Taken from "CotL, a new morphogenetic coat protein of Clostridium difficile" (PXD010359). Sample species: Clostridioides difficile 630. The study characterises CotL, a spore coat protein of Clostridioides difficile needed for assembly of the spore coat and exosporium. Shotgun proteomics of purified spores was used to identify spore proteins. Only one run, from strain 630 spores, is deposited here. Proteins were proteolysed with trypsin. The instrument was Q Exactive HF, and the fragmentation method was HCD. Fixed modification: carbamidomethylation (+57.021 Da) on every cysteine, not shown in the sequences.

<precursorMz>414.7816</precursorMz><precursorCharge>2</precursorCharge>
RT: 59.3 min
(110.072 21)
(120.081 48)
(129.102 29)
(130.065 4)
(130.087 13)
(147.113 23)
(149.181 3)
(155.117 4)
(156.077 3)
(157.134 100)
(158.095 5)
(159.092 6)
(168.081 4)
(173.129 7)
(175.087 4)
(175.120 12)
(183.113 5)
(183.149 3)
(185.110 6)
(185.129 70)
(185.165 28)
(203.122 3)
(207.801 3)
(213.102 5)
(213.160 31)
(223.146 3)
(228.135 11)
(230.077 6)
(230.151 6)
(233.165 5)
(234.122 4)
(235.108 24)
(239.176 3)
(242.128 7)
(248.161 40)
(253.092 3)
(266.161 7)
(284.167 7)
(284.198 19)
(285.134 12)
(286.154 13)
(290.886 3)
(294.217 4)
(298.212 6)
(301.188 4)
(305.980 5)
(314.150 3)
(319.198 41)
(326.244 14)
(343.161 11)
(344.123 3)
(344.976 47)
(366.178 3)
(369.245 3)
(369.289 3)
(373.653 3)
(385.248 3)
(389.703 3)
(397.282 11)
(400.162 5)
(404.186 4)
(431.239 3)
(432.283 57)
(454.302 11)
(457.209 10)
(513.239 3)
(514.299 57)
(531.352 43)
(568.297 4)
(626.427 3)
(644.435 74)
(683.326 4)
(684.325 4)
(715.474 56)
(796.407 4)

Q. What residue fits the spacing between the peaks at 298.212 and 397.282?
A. gap=99.070; residue=valine (V); residue mass=99.068

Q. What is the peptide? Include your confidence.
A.
- LALVLATK [99%]

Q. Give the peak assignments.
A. 129.102 is y1-H2O, 130.087 is y1-NH3, 147.113 is y1, 157.134 is a2, 185.129 is b2, 185.165 is LV-CO internal, 213.160 is LV internal, 230.151 is y2-H2O, 248.161 is y2, 284.198 is ALV internal, 298.212 is b3, 301.188 is y3-H2O, 319.198 is y3, 326.244 is LVL internal, 369.289 is a4, 385.248 is VLAT internal, 397.282 is b4, 432.283 is y4, 531.352 is y5, 626.427 is y6-H2O, 644.435 is y6, 715.474 is y7

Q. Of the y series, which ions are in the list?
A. y1, y2, y3, y4, y5, y6 and y7.